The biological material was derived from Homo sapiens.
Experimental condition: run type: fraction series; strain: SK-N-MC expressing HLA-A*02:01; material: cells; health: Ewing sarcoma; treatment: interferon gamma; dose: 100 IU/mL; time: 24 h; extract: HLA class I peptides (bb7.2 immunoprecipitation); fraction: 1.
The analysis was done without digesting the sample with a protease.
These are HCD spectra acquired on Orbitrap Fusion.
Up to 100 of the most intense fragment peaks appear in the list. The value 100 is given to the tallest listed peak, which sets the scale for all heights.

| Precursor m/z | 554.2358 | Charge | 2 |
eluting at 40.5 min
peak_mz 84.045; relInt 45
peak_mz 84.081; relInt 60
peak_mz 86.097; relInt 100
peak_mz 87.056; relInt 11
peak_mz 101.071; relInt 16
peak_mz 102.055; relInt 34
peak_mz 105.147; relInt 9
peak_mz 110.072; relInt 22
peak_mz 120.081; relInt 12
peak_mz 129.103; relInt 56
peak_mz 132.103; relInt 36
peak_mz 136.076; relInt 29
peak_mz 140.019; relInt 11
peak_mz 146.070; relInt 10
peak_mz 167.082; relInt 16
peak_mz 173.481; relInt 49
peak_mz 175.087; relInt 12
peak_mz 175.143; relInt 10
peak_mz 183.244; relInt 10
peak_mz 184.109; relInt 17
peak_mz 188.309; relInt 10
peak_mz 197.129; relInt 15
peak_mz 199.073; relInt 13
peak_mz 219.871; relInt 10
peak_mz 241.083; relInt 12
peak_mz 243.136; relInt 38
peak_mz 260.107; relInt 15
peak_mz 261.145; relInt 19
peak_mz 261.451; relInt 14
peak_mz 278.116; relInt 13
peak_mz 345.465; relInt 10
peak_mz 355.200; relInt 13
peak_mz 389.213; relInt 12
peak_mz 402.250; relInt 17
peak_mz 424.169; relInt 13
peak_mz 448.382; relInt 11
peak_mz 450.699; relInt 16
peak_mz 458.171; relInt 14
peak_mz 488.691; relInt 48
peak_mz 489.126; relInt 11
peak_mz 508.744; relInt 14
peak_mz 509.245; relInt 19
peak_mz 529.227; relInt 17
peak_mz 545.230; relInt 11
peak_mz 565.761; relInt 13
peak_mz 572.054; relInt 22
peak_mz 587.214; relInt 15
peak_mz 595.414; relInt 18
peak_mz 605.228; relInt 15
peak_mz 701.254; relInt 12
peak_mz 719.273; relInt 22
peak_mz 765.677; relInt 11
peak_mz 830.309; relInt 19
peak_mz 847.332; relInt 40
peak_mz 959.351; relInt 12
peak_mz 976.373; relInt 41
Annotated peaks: y1 +L 132.10; y2 +E 261.15; y3 +Q 389.21; b2 +QM 260.11; b5 +SEE 605.23; b6 +N 719.27; b7 +Q 847.33; b8 +E 976.37; y2-H2O 243.14; b4-H2O 458.17; b5-H2O 587.21; b6-H2O 701.25; b7-NH3 830.31; b8-NH3 959.35; a1 101.07; p-H2O++ 545.23; imm(E-H2O) 84.05; imm(L/I) 86.10; imm(N) 87.06; imm(E) 102.06
Best hit: QMSEENQEL
Reliability: very high
Modified residues: none
Elemental formula: C43H70N12O20S
Calculated monoisotopic mass: 1106.4550 Da
Precursor error: +1.8 ppm
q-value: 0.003